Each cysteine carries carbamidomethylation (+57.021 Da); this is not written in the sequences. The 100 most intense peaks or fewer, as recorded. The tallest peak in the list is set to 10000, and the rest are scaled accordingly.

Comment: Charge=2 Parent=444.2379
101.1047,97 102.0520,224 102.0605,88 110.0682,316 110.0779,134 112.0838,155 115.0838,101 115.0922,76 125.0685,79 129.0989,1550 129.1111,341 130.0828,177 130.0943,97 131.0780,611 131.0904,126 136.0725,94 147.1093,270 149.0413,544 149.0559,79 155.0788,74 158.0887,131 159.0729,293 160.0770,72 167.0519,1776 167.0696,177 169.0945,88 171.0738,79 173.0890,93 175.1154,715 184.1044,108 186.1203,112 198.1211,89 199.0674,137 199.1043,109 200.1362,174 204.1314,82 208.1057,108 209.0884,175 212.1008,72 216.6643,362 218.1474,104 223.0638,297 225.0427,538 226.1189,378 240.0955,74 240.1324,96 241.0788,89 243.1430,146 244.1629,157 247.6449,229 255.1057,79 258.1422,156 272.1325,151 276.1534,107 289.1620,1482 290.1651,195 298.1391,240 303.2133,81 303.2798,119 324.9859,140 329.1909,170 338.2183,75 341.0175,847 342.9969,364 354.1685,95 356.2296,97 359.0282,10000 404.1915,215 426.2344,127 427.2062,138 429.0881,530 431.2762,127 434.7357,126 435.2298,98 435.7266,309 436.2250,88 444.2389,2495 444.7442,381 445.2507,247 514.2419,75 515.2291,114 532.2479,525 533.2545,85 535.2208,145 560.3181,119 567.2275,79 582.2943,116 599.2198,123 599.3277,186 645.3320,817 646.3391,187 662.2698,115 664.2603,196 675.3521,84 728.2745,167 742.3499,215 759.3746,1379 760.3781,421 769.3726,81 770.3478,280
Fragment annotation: 289.1620 y2 +NR | 404.1915 y3 +D | 532.2479 y4 +Q | 645.3320 y5 +I | 759.3746 y6 +N | 243.1430 b2 +KN | 356.2296 b3 +I | 272.1325 y2-NH3 | 514.2419 y4-H2O | 742.3499 y6-NH3 | 226.1189 b2-NH3 | 338.2183 b3-H2O | 582.2943 b5-NH3 | 435.2298 prec-H2O++ | 435.7266 prec-NH3++ | 444.2389 prec++ | 290.1651 y2 isotope | 436.2250 prec-NH3++ isotope | 444.7442 prec++ isotope | 533.2545 y4 isotope | 646.3391 y5 isotope | 760.3781 y6 isotope
Likeliest peptide: KNIQDNR (confidence 0.99)
PTMs: none
Elemental formula: C35H62N14O13
Monoisotopic mass: 886.4621 Da
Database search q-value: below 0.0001
Residues the ladder does not order: N6-R7

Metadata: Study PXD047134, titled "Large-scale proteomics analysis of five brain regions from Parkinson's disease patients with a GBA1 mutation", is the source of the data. organism=Homo sapiens. The sample: material: brain tissue; clinical group: idiopathic Parkinson's disease. The digestion used trypsin. Instrument used: Q Exactive HF. Fragmentation used: HCD.